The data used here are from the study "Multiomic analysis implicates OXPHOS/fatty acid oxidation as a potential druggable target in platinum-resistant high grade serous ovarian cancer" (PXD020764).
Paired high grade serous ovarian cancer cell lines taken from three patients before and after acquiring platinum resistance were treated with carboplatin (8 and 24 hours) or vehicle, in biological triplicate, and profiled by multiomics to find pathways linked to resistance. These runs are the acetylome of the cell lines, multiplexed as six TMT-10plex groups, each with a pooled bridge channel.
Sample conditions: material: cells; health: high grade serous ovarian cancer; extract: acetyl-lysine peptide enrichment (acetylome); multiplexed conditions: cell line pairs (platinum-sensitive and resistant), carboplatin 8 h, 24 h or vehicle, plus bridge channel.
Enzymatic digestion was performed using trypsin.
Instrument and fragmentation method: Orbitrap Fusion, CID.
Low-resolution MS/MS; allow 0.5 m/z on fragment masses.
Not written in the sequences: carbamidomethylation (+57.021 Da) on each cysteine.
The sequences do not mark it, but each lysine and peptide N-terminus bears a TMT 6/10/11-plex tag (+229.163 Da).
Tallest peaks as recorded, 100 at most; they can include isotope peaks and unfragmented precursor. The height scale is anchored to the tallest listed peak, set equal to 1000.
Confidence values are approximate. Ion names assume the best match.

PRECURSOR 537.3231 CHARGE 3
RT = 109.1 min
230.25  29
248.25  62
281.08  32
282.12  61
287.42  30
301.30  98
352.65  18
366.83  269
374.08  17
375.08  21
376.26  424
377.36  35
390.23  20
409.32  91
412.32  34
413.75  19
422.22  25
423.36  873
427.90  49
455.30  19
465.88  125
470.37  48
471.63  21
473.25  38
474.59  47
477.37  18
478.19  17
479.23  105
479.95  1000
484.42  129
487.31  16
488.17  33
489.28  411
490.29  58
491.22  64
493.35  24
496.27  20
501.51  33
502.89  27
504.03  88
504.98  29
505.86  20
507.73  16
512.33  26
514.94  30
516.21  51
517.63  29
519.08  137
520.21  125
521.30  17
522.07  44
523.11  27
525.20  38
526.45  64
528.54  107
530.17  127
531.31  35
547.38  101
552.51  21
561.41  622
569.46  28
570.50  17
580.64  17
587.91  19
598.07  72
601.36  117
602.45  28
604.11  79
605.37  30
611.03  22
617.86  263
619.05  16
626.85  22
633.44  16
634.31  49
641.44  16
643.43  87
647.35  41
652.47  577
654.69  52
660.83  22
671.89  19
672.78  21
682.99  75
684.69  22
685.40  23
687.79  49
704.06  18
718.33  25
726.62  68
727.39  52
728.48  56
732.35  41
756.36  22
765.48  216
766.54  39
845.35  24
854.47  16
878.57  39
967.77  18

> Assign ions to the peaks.
376.26 (y1+ +K), 489.28 (y2+ +L), 652.47 (y3+ +Y), 765.48 (y4+ +L), 878.57 (y5+ +L), 601.36 (b3+ +FSH), 301.30 (b3++), 732.35 (b4+ +M), 366.83 (b4++), 845.35 (b5+ +L), 423.36 (b5++), 479.95 (b6++ +L), 561.41 (b7++ +Y), 617.86 (b8++ or y8++), 490.29 (y2+ iso1), 602.45 (b3+ iso1), 766.54 (y4+ iso1)

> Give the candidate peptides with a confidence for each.
* FSHMLLYLK (secure, 99%)

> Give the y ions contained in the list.
y1, y2, y3, y4 and y5.

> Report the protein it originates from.
Rho GTPase-activating protein 29 (ARHGAP29, Q52LW3), residues 55 to 63.